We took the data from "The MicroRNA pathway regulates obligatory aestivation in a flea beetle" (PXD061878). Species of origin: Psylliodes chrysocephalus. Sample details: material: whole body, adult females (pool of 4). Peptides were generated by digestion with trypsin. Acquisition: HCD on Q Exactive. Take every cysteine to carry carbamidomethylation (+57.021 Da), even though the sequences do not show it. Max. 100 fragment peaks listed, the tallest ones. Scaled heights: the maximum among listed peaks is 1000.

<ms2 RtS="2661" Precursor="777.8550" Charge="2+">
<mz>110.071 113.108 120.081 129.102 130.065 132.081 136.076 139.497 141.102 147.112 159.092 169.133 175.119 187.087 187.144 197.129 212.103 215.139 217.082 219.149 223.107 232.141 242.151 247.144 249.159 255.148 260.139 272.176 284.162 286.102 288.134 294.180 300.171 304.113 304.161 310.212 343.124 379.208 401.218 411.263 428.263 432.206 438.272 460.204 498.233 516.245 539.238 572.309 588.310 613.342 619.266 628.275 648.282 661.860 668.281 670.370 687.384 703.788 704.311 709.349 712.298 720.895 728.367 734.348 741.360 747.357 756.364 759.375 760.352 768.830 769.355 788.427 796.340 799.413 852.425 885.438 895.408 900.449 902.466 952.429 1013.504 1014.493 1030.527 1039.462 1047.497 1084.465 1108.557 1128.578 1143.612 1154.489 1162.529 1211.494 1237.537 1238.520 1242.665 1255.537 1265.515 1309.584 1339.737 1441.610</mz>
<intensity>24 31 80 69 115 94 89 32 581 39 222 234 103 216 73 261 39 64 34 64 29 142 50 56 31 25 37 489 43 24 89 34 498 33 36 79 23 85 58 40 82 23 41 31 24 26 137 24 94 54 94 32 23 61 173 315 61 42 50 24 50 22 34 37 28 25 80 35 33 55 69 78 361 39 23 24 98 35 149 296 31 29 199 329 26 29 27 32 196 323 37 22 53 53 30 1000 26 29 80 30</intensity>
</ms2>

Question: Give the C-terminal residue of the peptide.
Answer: Arginine (R).

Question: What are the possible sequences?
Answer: LWTDSGVQECFGR - very strong

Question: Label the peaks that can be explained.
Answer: 120.081 immonium F, 159.092 immonium W, 175.119 y1, 217.082 int. TD, 232.141 y2, 260.139 int. WT-CO, 272.176 a2, 286.102 int. TDS-H2O, 288.134 int. WT, 300.171 b2, 304.113 int. TDS, 379.208 y3, 401.218 b3, 498.233 b4-H2O, 516.245 b4, 539.238 y4, 619.266 y11-H2O^2+, 628.275 y11^2+, 668.281 y5, 741.360 b7-H2O, 796.340 y6, 895.408 y7, 952.429 y8, 1039.462 y9, 1154.489 y10, 1237.537 y11-H2O, 1238.520 y11-NH3, 1255.537 y11, 1441.610 y12

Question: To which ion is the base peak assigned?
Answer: m/z 1255.537: y11, the last 11 residues (TDSGVQECFGR), charge 1+.

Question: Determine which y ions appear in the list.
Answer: y1, y2, y3, y4, y5, y6, y7, y8, y9, y10, y11 and y12.

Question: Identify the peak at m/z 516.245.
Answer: m/z 516.245 corresponds to b4, i.e. the first 4 residues (LWTD), charge 1+.

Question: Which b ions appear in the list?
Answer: b2, b3 and b4.